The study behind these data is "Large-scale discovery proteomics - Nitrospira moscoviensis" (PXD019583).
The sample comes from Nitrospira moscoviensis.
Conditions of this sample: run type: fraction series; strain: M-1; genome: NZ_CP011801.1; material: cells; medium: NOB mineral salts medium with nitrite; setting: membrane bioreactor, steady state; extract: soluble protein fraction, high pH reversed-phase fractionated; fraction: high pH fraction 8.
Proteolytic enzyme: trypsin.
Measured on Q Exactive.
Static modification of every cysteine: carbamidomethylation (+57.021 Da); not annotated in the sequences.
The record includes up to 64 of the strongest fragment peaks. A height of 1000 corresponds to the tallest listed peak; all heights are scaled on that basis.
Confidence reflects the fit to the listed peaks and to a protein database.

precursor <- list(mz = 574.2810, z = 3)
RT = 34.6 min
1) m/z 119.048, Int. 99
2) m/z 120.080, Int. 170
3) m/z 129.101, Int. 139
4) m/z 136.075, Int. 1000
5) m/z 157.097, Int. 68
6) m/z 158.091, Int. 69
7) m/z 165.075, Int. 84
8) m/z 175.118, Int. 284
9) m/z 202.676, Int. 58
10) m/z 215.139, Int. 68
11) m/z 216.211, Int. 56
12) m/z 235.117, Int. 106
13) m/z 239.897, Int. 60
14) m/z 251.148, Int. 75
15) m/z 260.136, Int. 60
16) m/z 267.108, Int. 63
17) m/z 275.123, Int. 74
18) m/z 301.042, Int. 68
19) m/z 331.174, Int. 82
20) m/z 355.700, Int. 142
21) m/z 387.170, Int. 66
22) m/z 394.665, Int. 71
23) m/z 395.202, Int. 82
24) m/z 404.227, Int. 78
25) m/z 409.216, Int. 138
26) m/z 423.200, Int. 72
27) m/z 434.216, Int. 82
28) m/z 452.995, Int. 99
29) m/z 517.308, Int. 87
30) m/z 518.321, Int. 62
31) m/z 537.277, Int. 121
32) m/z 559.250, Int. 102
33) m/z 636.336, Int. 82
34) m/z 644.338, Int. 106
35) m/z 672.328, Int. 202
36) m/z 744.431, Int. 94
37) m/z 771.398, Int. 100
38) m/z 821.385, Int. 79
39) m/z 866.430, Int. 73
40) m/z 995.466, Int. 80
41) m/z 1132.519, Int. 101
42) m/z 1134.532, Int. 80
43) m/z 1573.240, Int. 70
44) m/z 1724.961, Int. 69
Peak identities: y1 +R = 175.118 | y4 +GMA = 434.216 | y8 = 821.385 | b5 = 559.250 | b6 +I = 672.328 | b7 +V = 771.398 | y1-NH3 = 158.091 | a6 = 644.338
Assignment: TRDEGIVEGTTQGMAR 0.90
Modifications: none
Elemental formula: C68H117N23O27S
Calculated monoisotopic mass: 1719.8210 Da
Precursor mass error: +0.1 ppm
Backbone bonds with an ion: 6 of 15
Taxon: Nitrospira moscoviensis
Precursor neutral mass: 1719.821 Da